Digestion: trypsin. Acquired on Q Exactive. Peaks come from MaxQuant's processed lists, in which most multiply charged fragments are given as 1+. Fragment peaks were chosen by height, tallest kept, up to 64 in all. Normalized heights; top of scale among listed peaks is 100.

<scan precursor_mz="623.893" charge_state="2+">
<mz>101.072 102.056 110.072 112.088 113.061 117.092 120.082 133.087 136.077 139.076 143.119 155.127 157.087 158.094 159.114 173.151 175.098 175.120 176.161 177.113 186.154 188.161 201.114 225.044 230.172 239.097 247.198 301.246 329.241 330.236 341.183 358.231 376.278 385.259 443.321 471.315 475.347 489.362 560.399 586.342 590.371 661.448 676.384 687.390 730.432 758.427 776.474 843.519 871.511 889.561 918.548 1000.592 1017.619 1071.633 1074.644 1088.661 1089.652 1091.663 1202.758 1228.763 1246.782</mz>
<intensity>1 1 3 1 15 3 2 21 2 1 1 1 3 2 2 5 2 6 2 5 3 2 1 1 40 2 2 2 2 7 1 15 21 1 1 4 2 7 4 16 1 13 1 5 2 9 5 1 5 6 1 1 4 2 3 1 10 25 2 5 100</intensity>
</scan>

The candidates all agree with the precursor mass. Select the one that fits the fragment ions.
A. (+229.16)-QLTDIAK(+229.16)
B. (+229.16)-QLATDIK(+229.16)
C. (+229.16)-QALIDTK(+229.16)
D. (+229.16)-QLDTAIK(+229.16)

Final answer: D, (+229.16)-QLDTAIK(+229.16). The number of matched b and y ions is 8 for A, 8 for B, 4 for C and 12 for D.

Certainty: 99%
Peak labels: 101.072 (imm(Q)), 230.172 (whole tag), 330.236 (a1), 358.231 (b1), 376.278 (y1), 443.321 (a2), 471.315 (b2), 489.362 (y2), 560.399 (y3), 586.342 (b3), 661.448 (y4), 687.390 (b4), 730.432 (a5), 758.427 (b5), 776.474 (y5), 843.519 (a6), 871.511 (b6), 889.561 (y6), 1246.782 (prec)